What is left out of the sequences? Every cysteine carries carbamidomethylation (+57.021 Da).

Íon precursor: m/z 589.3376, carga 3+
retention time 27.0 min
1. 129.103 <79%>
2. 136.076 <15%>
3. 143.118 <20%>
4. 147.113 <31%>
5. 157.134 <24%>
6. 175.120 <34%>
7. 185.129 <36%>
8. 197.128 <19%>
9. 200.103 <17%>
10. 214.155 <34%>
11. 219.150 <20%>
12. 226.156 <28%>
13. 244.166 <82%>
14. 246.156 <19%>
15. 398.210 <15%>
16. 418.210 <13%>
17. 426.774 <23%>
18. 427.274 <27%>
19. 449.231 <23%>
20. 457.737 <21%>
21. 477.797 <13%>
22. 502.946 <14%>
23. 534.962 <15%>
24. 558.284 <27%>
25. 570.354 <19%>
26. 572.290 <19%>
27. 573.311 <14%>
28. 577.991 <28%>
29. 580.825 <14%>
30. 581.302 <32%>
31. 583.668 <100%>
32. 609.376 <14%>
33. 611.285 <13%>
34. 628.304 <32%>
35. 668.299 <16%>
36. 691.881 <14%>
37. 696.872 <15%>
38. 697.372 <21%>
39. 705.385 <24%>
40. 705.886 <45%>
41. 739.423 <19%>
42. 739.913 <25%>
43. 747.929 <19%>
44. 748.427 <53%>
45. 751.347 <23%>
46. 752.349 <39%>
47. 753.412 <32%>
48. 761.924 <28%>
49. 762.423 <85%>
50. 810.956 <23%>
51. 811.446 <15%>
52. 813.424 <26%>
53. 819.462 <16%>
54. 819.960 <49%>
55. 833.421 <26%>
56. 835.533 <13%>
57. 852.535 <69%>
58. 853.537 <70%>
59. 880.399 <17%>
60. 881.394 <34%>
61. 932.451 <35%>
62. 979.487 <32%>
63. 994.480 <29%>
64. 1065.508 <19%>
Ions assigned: none made
Candidates: unassigned
Neutral mass: 1764.991 Da

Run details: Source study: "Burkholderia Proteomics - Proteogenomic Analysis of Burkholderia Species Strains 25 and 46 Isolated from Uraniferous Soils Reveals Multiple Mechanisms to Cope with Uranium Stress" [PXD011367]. The biological source of the sample is Burkholderia sp. H5.7(2011). Sample details: strain: SRS-46; genome: SAMN08567954; material: cells; treatment: untreated (no uranium); dose: 0 µM uranium; time: 1 day; medium: 4 M medium with 0.04% yeast extract. Digestion: trypsin. Acquisition was done on Q Exactive.